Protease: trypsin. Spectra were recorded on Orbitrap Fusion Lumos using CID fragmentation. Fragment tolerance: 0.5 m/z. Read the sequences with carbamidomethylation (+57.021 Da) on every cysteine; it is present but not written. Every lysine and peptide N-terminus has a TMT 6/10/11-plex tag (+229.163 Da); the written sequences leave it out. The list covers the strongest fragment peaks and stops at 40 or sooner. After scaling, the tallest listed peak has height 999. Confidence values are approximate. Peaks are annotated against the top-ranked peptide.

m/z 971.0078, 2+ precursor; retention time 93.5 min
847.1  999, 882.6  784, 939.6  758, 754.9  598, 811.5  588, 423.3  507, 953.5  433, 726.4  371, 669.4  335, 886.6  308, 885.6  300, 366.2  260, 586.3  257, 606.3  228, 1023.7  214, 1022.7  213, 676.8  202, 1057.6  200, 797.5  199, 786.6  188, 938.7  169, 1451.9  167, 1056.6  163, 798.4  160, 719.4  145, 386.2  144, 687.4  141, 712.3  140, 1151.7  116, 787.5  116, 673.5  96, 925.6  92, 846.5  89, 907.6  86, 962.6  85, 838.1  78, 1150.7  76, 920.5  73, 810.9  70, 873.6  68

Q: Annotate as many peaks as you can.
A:
b5: 673.5
b13²⁺: 676.8
y8-NH3: 687.4
b14²⁺: 726.4
b15²⁺: 754.9
b6: 786.6
b6 iso1: 787.5
b16²⁺: 810.9
b17²⁺: 846.5
b7: 885.6
b8: 1022.7
y12: 1056.6
b10: 1150.7

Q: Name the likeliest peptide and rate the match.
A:
1. AGESVLVHGASGGVGLAAC | firm, 98%

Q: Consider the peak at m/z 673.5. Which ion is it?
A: The ion b5 accounts for m/z 673.5: the first 5 residues (AGESV), charge 1+.

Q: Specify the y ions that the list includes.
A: y12.

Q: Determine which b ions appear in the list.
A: b5, b6, b7, b8, b10, b13, b14, b15, b16 and b17.